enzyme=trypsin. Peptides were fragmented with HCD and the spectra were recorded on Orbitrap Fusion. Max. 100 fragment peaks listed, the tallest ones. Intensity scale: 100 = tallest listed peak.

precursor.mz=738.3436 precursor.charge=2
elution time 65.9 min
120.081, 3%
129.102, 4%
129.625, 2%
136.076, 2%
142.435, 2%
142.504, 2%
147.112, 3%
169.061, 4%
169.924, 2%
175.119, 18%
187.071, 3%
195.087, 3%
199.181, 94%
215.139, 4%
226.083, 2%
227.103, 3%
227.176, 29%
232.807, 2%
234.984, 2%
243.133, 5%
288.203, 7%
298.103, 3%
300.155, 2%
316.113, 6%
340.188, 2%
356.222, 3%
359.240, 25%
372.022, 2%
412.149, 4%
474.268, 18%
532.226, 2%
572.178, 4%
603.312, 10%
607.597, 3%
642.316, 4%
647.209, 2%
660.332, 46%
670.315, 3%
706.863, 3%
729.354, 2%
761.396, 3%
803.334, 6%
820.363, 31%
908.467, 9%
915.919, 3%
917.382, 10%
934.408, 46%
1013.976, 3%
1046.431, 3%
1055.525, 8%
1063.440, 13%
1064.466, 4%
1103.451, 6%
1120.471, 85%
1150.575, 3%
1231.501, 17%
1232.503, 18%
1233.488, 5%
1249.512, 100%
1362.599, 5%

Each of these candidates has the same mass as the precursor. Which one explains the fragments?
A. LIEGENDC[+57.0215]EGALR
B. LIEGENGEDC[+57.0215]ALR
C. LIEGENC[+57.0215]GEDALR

C, that is, LIEGENC[+57.0215]GEDALR.

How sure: 99%
Ions assigned: y11 = 1249.512, a2 = 199.181, y10 = 1120.471, y8 = 934.408, y6 = 660.332, y7 = 820.363, b2 = 227.176, y3 = 359.240, y1 = 175.119, y11-18 13C = 1232.503, y4 = 474.268, y11-18 = 1231.501, y9 = 1063.440, y5 = 603.312, y8-17 = 917.382, y2 = 288.203, y10-17 = 1103.451, y7-17 = 803.334, internal-EGE = 316.113, internal-IE = 243.133, y12 = 1362.599, y6-18 = 642.316, internal-EG-18 = 169.061, internal-IE-28 = 215.139, internal-EG = 187.071, internal-EGE-18 = 298.103, b3 = 356.222, y9-17 = 1046.431, internal-IEG = 300.155, y9(2+) = 532.226